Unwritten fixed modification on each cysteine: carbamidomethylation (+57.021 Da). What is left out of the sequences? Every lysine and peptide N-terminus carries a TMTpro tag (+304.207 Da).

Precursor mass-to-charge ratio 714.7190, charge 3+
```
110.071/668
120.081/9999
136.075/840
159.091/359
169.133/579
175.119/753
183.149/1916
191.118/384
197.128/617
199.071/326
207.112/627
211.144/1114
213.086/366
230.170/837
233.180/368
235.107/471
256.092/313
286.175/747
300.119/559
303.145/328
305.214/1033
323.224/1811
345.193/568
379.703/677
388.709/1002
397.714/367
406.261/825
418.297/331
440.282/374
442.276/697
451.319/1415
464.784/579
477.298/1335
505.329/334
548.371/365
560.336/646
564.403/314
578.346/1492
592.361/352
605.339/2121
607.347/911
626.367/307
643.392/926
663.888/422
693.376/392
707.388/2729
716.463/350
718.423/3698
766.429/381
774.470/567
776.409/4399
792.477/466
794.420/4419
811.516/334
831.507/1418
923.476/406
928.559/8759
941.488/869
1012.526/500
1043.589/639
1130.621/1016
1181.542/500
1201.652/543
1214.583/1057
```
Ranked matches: {"TATESFASDPILYRPVA": "high"}
Modified residues: only the fixed ones | Mass error: +1.0 ppm | Bond coverage: 14 of 16 | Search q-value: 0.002 | Organism: Homo sapiens | Precursor neutral mass: 2141.135 Da | Residues the ladder does not order: P15-A17
Interpreted peaks: 120.081 is Imm-F, 136.075 is Imm-Y, 169.133 is internal-PV-CO, 183.149 is internal-PI-CO, 197.128 is internal-PV, 207.112 is internal-SF-CO, 211.144 is internal-PI, 213.086 is internal-DP, 235.107 is internal-SF, 286.175 is y3+, 300.119 is internal-SDP, 305.214 is intact tag, 406.261 is b1+, 442.276 is y4+, 464.784 is y8++, 477.298 is b2+, 560.336 is b3-H2O+, 578.346 is b3+, 605.339 is y5+, 643.392 is internal-PILYR, 707.388 is b4+, 718.423 is y6+, 766.429 is a5+, 776.409 is b5-H2O+, 794.420 is b5+, 831.507 is y7+, 923.476 is b6-H2O+, 928.559 is y8+, 941.488 is b6+, 1012.526 is b7+, 1043.589 is y9+, 1130.621 is y10+, 1201.652 is y11+, 1214.583 is b9+

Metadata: The sample was prepared from Homo sapiens. Enzymatic digestion was performed using trypsin. Fragmentation: HCD; instrument: Orbitrap Exploris 480.